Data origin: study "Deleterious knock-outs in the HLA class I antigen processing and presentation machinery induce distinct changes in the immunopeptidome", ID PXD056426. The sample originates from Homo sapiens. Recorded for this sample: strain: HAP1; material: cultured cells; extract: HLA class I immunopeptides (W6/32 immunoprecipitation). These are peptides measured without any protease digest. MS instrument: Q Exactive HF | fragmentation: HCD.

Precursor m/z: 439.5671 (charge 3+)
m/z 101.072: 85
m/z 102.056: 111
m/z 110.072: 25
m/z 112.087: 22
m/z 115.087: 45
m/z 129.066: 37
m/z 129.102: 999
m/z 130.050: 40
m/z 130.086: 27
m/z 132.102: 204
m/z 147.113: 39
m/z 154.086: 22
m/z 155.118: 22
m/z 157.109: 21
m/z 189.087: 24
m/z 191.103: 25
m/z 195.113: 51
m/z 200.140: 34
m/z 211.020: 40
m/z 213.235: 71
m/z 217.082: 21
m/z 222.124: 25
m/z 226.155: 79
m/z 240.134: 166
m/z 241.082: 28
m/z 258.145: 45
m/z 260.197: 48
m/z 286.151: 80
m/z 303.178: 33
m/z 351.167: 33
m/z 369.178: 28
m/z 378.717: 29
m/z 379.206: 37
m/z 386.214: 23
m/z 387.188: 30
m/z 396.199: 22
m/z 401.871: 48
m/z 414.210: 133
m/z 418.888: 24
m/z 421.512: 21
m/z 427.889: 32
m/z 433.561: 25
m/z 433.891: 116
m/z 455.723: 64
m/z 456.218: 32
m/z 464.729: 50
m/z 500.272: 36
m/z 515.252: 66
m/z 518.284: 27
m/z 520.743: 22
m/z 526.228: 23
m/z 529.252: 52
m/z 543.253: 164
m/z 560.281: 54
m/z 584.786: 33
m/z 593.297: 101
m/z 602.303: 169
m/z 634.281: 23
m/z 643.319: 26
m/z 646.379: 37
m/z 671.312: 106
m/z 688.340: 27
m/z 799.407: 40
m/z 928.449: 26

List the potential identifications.
REQEQKEEKL - 0.99

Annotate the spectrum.
ion	m/z
immonium Q	101.072
immonium E	102.056
immonium R-NH3	112.087
y1	132.102
y2	260.197
b2	286.151
int(KEE-H2O)	369.178
y6-H2O(2+)	378.717
y6-NH3(2+)	379.206
a3	386.214
int(KEE)	387.188
b3-H2O	396.199
b3	414.210
prec-H2O(3+)	433.561
prec-NH3(3+)	433.891
b7-H2O(2+)	455.723
b7-NH3(2+)	456.218
b7(2+)	464.729
y4-H2O	500.272
y4	518.284
b4-NH3	526.228
b8(2+)	529.252
b4	543.253
b9-NH3(2+)	584.786
b9(2+)	593.297
a5	643.319
y5	646.379
b5	671.312
b6	799.407
b7	928.449

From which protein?
A-kinase anchor protein 17A (AKAP17A, Q02040), residues 389 to 398.

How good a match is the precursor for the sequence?
The calculated m/z equals 439.5650; accordingly, the error equals +4.8 ppm.

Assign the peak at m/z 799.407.
m/z 799.407, ion b6, the first 6 residues (REQEQK), charge 1+.